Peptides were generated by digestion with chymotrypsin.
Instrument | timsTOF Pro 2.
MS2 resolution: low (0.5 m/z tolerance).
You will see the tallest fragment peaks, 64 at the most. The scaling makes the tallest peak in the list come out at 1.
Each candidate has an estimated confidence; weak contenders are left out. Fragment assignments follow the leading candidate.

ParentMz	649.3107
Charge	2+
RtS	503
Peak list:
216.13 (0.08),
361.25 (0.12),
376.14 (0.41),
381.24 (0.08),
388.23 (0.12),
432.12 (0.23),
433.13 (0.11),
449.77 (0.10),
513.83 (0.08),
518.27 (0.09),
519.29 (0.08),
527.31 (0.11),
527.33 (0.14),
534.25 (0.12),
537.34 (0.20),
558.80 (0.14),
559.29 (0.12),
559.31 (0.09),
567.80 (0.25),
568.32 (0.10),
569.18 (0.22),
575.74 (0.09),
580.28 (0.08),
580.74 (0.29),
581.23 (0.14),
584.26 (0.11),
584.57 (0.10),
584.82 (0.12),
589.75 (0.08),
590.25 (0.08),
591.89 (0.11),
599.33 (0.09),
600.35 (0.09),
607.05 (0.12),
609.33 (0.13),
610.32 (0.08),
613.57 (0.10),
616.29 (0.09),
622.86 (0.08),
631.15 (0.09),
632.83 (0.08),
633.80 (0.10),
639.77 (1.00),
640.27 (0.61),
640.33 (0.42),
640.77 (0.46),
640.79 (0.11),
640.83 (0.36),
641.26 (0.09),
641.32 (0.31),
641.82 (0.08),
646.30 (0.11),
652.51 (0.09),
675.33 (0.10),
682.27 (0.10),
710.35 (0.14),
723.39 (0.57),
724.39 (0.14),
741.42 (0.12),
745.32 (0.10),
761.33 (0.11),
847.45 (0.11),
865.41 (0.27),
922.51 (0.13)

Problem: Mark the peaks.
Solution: {"537.34": "y4", "652.51": "y5", "723.39": "y6", "922.51": "y8", "527.33": "y9^2", "584.82": "y10^2", "376.14": "b3", "646.30": "b6", "761.33": "b7", "640.27": "prec-18^2", "724.39": "y6 M+1"}

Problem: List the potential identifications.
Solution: {"EDMAKADKARY": 0.99}

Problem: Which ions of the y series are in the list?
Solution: y4, y5, y6, y8, y9 and y10.

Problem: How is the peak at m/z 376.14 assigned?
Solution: mz=376.14; ion=b3; description=the first 3 residues (EDM), charge 1+